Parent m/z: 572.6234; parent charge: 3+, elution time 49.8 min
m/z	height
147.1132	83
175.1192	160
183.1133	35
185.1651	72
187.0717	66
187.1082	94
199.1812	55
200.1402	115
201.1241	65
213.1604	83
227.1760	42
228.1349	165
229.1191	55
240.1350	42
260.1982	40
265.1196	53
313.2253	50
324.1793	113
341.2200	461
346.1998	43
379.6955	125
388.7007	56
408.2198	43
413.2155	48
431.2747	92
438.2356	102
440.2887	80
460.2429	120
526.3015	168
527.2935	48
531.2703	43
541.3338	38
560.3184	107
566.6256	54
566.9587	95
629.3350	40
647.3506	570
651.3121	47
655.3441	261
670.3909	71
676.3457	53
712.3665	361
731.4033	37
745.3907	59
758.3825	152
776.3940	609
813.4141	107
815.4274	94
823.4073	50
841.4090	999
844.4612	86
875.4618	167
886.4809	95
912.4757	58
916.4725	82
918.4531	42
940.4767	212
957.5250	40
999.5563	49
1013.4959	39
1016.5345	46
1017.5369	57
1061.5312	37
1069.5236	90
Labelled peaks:
y1 +R 175.1192
y3 +QK 431.2747
y4 +E 560.3184
y5 +S 647.3506
y5^2+ 324.1793
y6 +E 776.3940
y6^2+ 388.7007
y7 +V 875.4618
y7^2+ 438.2356
y9 +GE 1061.5312
y9^2+ 531.2703
b3 +(+27.99)-VRE 413.2155
b4 +L 526.3015
b5 +E 655.3441
b6 +G 712.3665
b7 +E 841.4090
b8 +V 940.4767
b9 +E 1069.5236
y5-H2O 629.3350
y6-H2O 758.3825
y6-H2O^2+ 379.6955
a7 813.4141
prec-H2O^3+ 566.6256
int EG 187.0717
int EV-CO 201.1241
int EV 229.1191
prec-H2O^3+ isotope 566.9587
Leading candidate: (+27.99)-VRELEGEVESEQKR
Certainty: 85%
PTMs: formylation on the N-terminus; Elemental formula: C70H118N22O28; Intensity explained: 64%

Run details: The sample was prepared from Sus scrofa. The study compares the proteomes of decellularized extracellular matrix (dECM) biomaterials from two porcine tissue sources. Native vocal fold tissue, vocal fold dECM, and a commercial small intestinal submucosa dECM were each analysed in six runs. Experimental condition: material: vocal fold; treatment: decellularized. Proteins were proteolysed with trypsin. Spectra from Orbitrap Fusion.